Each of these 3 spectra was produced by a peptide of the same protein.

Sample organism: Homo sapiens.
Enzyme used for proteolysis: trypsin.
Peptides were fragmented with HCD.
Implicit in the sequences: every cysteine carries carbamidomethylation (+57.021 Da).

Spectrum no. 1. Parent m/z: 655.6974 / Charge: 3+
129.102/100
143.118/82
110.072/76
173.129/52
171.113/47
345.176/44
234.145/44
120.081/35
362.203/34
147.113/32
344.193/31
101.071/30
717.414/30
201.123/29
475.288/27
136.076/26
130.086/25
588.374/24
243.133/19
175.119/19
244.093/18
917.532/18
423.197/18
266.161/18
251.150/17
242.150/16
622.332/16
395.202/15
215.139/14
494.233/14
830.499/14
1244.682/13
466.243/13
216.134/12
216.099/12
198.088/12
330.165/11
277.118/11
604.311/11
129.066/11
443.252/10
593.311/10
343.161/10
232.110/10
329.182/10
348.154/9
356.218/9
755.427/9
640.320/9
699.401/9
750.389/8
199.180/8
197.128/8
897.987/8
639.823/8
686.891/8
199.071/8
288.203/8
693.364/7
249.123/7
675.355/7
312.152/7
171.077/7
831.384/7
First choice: VAGDLHKAQQSLELIQSK, 0.99
Identified fragments:
imm(Q): 101.071
imm(H): 110.072
int(AG): 129.066
y_1-H2O: 129.102
y_1-NH3: 130.086
a_2: 143.118
y_1: 147.113
b_2: 171.113
int(SL-CO): 173.129
int(QS-H2O): 198.088
int(SL): 201.123
int(LE-CO): 215.139
int(QS): 216.099
y_2-H2O: 216.134
y_2: 234.145
int(IQ): 242.150
int(LE): 243.133
int(AGD): 244.093
int(LH): 251.150
int(HK): 266.161
int(QSL): 329.182
int(SLE): 330.165
b_4: 343.161
y_3-H2O: 344.193
y_3-NH3: 345.176
int(LEL): 356.218
y_3: 362.203
int(GDLH): 423.197
int(SLEL): 443.252
y_4: 475.288
y_5: 588.374
y_12 2+: 686.891
y_6-H2O: 699.401
y_6: 717.414
y_13 2+: 755.427
y_7: 830.499
y_16 2+: 897.987
y_8: 917.532
y_11: 1244.682

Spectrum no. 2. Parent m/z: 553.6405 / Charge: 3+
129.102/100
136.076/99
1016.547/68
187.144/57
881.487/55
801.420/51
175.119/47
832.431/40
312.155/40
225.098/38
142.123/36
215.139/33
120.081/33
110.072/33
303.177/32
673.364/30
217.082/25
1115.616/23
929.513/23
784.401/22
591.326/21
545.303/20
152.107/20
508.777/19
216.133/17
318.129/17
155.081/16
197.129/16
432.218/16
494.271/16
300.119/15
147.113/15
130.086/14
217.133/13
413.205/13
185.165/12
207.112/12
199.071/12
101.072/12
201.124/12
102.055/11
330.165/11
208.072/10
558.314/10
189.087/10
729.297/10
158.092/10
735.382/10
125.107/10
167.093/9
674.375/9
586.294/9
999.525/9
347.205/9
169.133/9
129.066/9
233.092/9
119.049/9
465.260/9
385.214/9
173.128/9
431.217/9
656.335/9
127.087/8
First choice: LTDTLVSKQQLEQR, 0.99
Identified fragments:
imm(Q): 101.072
imm(E): 102.055
y_1-NH3: 158.092
y_1: 175.119
a_2: 187.144
int(TD-CO): 189.087
b_2-H2O: 197.129
int(TD-H2O): 199.071
b_2: 215.139
int(SK): 216.133
int(TD): 217.082
int(TDT-H2O): 300.119
y_2: 303.177
b_3-H2O: 312.155
int(TDT): 318.129
b_3: 330.165
b_4-H2O: 413.205
b_4: 431.217
y_3: 432.218
y_7 2+: 465.260
y_8 2+: 508.777
y_4: 545.303
y_9 2+: 558.314
y_5-NH3: 656.335
y_5: 673.364
y_6-NH3: 784.401
y_6: 801.420
y_7: 929.513
y_8-NH3: 999.525
y_8: 1016.547
y_9: 1115.616

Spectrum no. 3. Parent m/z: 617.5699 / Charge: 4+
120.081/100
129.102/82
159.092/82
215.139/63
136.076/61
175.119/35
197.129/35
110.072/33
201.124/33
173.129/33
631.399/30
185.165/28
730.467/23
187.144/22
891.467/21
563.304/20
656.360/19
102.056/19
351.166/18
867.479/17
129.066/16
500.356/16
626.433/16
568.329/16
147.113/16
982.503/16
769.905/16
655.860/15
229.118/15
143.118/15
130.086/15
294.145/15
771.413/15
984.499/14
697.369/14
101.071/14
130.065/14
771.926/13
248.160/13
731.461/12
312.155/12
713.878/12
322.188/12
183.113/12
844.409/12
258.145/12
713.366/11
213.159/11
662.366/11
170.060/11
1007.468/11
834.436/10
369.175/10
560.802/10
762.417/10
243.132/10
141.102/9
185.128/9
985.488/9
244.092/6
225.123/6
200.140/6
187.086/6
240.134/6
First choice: EISGLWNELDSLKDAVEHQRK, 0.99
Identified fragments:
imm(Q): 101.071
a_1: 102.056
imm(H): 110.072
y_1-H2O: 129.102
y_1-NH3: 130.086
y_1: 147.113
imm(W): 159.092
a_2: 215.139
b_2-H2O: 225.123
int(ISG-H2O): 240.134
b_2: 243.132
int(ISG): 258.145
b_3-H2O: 312.155
b_4-H2O: 369.175
y_4: 568.329
y_11 2+: 655.860
y_11 2+ M+1: 656.360
y_5: 697.369
y_12 2+: 713.366
y_13 2+: 769.905
y_14 2+: 834.436
y_7: 867.479
y_15 2+: 891.467
y_8: 982.503
y_16 2+: 984.499

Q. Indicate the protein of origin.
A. Kinectin (KTN1, Q86UP2).

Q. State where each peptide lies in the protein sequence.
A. LTDTLVSKQQLEQR (536-549), EISGLWNELDSLKDAVEHQRK (1007-1027), VAGDLHKAQQSLELIQSK (1279-1296).

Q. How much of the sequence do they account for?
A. The peptides cover 53 of the 1357 residues, i.e. 4%.